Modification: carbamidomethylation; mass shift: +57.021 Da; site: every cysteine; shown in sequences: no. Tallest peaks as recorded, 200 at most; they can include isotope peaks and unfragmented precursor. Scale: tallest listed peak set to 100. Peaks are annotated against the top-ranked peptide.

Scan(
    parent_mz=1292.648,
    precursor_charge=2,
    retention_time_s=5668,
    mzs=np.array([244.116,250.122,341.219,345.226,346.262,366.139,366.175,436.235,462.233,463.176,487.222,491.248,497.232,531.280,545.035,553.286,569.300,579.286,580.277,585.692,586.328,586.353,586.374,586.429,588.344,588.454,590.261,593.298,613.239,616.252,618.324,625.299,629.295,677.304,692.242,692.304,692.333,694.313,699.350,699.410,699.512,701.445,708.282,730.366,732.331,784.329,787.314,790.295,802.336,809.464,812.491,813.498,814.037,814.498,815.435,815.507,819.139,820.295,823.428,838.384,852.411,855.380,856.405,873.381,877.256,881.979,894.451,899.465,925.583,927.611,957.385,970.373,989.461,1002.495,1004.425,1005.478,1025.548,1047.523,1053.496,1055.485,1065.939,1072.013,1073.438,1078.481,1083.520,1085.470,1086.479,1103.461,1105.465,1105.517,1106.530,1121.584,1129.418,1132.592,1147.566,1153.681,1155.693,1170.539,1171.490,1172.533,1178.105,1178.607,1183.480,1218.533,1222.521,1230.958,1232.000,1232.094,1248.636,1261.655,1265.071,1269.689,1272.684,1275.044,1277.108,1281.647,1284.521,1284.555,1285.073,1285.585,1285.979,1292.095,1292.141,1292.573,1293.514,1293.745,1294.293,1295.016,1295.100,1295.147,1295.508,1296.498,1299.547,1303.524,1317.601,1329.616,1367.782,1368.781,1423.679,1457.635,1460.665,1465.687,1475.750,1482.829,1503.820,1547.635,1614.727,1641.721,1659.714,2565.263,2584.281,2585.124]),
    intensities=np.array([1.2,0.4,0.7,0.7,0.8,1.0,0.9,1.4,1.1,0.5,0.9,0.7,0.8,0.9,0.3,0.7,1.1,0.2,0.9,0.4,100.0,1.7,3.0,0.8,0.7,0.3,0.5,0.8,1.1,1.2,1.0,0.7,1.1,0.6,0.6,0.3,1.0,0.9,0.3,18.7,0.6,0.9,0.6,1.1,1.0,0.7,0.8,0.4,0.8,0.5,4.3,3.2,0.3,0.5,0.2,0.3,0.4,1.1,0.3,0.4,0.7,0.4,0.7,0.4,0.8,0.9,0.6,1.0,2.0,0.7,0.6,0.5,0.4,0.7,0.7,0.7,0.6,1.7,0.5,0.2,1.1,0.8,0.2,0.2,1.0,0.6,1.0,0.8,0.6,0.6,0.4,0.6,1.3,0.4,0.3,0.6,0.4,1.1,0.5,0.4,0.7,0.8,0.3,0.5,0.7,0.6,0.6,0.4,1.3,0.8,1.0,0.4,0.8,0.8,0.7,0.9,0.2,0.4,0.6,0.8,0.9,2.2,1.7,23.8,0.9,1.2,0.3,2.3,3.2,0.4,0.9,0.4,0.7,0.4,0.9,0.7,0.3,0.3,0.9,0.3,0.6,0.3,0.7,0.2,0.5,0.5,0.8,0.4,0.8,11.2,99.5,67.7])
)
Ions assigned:
345.226,y3 +LGR
586.328,y6 +PGS
699.410,y7 +I
812.491,y8 +L
925.583,y9 +I
1153.681,y11 +DI
1367.782,y13 +VD
1047.523,y19^2
491.248,b4
692.333,b6 +SN
855.380,b7 +Y
1103.461,b9 +M[+15.9949]T
1659.714,b14
569.300,y6-NH3
1085.470,b9-H2O
1299.547,b11-NH3
1641.721,b14-H2O
2584.281,parent
462.233,FLSN internal
813.498,y8 iso1
814.498,y8 iso2
815.507,y8 iso3
1368.781,y13 iso1
Top candidate: TEFLSNYM[+15.9949]TNVDDIILIPGSLGR (prob. 0.90)
PTMs: oxidation on M8; Calculated mass: 2583.2891 Da; Explained intensity: 55%; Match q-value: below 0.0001; Neutral mass: 2583.281 Da; Stretches of unproven order: T1-L4, S5-N6, M8-T9, V11-D12, D13-I14, P18-S20, L21-R23

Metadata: Cleaved with trypsin. What were the spectra measured on? timsTOF Pro.